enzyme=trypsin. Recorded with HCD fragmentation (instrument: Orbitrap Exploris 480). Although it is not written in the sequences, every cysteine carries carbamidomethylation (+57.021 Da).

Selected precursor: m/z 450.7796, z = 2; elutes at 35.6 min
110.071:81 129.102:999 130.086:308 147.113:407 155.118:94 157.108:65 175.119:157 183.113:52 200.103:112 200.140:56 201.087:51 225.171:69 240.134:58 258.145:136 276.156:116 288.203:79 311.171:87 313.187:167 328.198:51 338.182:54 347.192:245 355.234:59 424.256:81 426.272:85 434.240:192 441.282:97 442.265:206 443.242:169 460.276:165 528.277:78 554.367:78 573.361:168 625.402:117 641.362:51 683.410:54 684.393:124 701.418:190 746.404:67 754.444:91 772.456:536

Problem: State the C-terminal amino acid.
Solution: Lysine, symbol K.

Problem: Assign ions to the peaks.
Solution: y1 +K = 147.11, y2 +E = 276.16, y3 +A = 347.19, y4 +L = 460.28, y5 +L = 573.36, y6 +Q = 701.42, y7 +A = 772.46, b2 +KA = 200.14, b3 +Q = 328.20, b4 +L = 441.28, b5 +L = 554.37, b6 +A = 625.40, b7 +E = 754.44, y1-H2O = 129.10, y1-NH3 = 130.09, y2-H2O = 258.15, y6-H2O = 683.41, y6-NH3 = 684.39, b2-NH3 = 183.11, b3-NH3 = 311.17, b4-NH3 = 424.26, precursor-NH3++ = 442.27, int AQ = 200.10, int AE = 201.09, int AQL = 313.19, int QLL = 355.23, int AQLL = 426.27

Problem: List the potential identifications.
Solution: KAQLLAEK
Match probability: 0.99

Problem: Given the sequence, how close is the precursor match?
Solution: The computed m/z is 450.7793; the error is therefore +0.7 ppm.